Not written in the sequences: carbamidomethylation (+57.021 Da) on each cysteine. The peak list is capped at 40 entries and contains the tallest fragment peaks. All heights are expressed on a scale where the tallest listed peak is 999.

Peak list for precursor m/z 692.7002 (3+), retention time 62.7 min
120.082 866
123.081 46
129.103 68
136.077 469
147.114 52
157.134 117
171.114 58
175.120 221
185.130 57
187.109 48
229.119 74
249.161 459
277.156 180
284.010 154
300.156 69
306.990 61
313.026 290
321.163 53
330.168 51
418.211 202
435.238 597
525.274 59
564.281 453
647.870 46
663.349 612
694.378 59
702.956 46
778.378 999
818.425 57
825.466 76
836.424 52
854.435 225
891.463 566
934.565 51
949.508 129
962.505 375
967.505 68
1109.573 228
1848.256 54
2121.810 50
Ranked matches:
  YIFTTLDLFALDVEPYR	99%
Modified residues: none
Molecular formula: C100H146N20O28
Bonds covered: 11 of 16
Protein: Glutamate receptor ionotropic, kainate 2 (GRIK2, Q13002)
Location: 254-270
Measured neutral mass: 2075.079 Da
Residues whose order the peaks leave open: Y1-I2, F3-T4, T5-D7, P15-Y16
Fragment annotation:
  175.120 y1
  435.238 y3
  564.281 y4
  663.349 y5
  778.378 y6
  891.463 y7
  962.505 y8
  1109.573 y9
  277.156 b2
  525.274 b4
  854.435 b7
  418.211 y3-NH3
  818.425 y14-NH3++
  836.424 b7-H2O
  949.508 b8-H2O
  249.161 a2
  157.134 internal-AL-CO
  185.130 internal-AL
  229.119 internal-LD
  300.156 internal-ALD
  330.168 internal-TLD
  120.082 Imm-F
  136.077 Imm-Y

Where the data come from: Sample from Homo sapiens. For these spectra the fragmentation method was HCD.